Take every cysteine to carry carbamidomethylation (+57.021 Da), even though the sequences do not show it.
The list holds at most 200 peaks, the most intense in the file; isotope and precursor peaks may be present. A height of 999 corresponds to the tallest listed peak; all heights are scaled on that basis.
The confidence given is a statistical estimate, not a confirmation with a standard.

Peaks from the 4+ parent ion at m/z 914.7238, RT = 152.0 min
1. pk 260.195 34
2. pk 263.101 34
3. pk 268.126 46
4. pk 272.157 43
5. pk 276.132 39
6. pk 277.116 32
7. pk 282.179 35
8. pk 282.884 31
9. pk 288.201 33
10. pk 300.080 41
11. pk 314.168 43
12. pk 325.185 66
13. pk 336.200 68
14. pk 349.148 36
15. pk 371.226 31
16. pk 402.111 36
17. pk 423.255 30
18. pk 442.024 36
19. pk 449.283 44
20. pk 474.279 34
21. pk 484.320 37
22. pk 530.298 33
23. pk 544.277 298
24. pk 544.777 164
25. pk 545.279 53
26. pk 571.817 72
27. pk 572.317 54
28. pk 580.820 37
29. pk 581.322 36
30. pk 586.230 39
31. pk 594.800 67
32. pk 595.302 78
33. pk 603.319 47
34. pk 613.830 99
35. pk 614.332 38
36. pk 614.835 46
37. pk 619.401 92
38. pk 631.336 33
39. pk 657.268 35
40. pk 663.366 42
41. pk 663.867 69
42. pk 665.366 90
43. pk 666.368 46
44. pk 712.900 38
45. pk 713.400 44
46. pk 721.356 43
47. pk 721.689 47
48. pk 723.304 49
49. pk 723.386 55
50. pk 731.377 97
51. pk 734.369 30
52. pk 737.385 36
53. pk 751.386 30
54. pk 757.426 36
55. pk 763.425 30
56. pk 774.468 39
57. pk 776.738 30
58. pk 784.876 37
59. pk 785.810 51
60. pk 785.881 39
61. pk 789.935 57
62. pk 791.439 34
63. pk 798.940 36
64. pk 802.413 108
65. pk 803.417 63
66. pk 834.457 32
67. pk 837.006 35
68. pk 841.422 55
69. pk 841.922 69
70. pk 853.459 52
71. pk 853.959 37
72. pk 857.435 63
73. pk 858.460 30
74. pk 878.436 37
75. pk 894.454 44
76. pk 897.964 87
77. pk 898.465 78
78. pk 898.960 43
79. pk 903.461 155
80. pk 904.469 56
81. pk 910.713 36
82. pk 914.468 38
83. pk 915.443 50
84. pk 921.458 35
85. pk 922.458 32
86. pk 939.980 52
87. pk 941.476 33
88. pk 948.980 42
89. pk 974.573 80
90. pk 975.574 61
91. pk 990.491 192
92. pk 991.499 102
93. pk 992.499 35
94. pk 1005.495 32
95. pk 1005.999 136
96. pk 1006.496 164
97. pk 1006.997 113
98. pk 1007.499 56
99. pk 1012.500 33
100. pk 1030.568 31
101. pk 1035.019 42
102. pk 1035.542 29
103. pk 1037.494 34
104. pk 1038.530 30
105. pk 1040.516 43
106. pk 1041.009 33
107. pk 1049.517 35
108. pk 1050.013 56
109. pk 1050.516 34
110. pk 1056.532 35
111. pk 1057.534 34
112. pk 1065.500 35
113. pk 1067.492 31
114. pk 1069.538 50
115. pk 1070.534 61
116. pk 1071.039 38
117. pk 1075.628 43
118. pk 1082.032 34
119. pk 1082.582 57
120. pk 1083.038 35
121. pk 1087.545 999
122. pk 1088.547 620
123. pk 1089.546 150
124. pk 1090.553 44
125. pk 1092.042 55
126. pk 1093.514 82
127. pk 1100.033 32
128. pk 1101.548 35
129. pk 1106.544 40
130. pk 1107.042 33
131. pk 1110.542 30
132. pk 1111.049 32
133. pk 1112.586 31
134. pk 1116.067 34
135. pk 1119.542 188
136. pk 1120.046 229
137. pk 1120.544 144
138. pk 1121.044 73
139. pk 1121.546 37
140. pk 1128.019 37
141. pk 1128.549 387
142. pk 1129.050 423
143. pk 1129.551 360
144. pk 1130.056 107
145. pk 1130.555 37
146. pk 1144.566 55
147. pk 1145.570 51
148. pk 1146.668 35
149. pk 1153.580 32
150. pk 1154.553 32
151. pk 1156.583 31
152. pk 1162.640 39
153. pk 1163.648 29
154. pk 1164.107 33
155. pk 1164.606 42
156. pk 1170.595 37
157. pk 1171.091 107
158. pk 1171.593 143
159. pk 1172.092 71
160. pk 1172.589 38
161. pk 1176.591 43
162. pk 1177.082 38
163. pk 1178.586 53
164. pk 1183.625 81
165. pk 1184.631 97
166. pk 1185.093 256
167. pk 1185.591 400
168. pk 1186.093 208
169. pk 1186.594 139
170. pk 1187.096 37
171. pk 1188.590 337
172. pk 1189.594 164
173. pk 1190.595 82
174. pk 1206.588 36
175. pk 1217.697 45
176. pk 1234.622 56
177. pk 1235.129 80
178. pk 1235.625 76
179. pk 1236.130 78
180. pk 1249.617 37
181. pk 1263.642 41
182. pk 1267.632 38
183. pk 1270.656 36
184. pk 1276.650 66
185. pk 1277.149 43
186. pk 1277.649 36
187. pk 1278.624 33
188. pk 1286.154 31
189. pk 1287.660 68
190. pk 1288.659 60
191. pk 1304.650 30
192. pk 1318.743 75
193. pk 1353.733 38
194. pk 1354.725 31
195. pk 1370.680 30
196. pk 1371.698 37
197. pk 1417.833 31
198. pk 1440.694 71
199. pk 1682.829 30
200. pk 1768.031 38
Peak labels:
mz,ion
288.20,y(2) +LR
474.28,y(3) +W
603.32,y(4) +E
731.38,y(5) +Q
802.41,y(6) +A
903.46,y(7) +T
990.49,y(8) +S
1087.55,y(9) +P
544.28,y(9)^2
1188.59,y(10) +T
594.80,y(10)^2
1287.66,y(11) +V
857.44,y(30)^4
1440.69,b(13)
784.88,b(14)^2 +Q
841.42,b(15)^2 +L
897.96,b(16)^2 +L
1006.00,b(18)^2 +TD
1049.52,b(19)^2 +S
1100.03,b(20)^2 +T
1128.55,b(21)^2 +G
1185.09,b(22)^2 +L
1234.62,b(23)^2 +V
1069.54,y(9)-18
1035.54,y(19)-18^2
939.98,b(17)-17^2
1040.52,b(19)-18^2
1119.54,b(21)-18^2
272.16,int. TGL
371.23,int. TGLV
544.78,y(9)^2+i
545.28,y(9)^2+2i
595.30,y(10)^2+i
803.42,y(6)+i
841.92,b(15)^2+i
898.47,b(16)^2+i
898.96,b(16)^2+2i
904.47,y(7)+i
991.50,y(8)+i
992.50,y(8)+2i
1006.50,b(18)^2+i
1007.00,b(18)^2+2i
1007.50,b(18)^2+3i
1041.01,b(19)-18^2+i
1050.01,b(19)^2+i
1050.52,b(19)^2+2i
1070.53,y(9)-18+i
1088.55,y(9)+i
1089.55,y(9)+2i
1090.55,y(9)+3i
1120.05,b(21)-18^2+i
1120.54,b(21)-18^2+2i
1121.04,b(21)-18^2+3i
1129.05,b(21)^2+i
1129.55,b(21)^2+2i
1130.06,b(21)^2+3i
1185.59,b(22)^2+i
1186.09,b(22)^2+2i
1186.59,b(22)^2+3i
1189.59,y(10)+i
1190.60,y(10)+2i
1235.13,b(23)^2+i
1235.63,b(23)^2+2i
1236.13,b(23)^2+3i
1288.66,y(11)+i
Best match: ASAYMDNALRPLHQLLTDSTGLVTPSTAQEWLR
Match probability: 90%
PTMs: none
Chemical formula: C160H255N45O51S
Error: +5.4 ppm
Matched intensity: 60%
Bonds covered: 19 of 32
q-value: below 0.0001
Protein: Conserved oligomeric Golgi complex subunit 2 (COG2, A0A671TR30)
Location: 596-628
Protein's organism: Sparus aurata
Measured neutral mass: 3654.866 Da
Residues whose order the peaks leave open: A1-A3, Y4-H13, T17-D18, L32-R33

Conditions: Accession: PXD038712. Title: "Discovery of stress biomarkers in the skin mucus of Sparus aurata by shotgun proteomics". Sample: Sparus aurata. Sample conditions: material: skin mucus; treatment: hypoxia. Peptides were generated by digestion with trypsin. The instrument was Q Exactive.